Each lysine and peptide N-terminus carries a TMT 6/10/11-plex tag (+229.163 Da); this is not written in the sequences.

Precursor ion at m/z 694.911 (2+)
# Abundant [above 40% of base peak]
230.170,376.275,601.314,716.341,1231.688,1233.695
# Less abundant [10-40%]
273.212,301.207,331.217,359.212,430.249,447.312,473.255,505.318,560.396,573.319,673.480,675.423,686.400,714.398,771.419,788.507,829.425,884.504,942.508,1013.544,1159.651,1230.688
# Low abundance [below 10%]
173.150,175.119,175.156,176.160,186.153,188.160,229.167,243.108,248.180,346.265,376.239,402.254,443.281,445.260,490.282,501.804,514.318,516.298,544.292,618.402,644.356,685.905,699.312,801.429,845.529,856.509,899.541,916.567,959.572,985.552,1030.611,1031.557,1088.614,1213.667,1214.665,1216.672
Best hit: ENQIGLEK (confidence 99%)
Modifications: only the fixed ones; Chemical formula: C55[13C]8H107N13[15N]2O19; Theoretical neutral mass: 1387.8077 Da; Explained intensity: 50%; Bond coverage: 7 of 7; Taxon: Drosophila melanogaster; Order not fixed by the main ion series: none
What each peak is: tag ion 230.17 | y1 376.28 | b3 601.31 | y4 675.42 | p-17^2 686.40 | b1 359.21 | b4 714.40 | a3 573.32 | y5 788.51 | b7 1013.54 | b2 473.26 | b5 771.42 | y2 505.32 | a1 331.22 | b6 884.50 | y7 1030.61 | p-18^2 685.91 | y3 618.40 | a6 856.51 | y6 916.57 | a2 445.26 | a7 985.55 | y6-17 899.54

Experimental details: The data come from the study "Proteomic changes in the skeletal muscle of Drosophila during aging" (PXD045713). Species: Drosophila melanogaster. Sample conditions: run type: fraction series; strain: w1118; material: thorax (skeletal muscle), male; mixed conditions: age 1 week and 8 weeks; fraction: 9. Enzyme: trypsin. Which instrument and fragmentation? Orbitrap Fusion and HCD.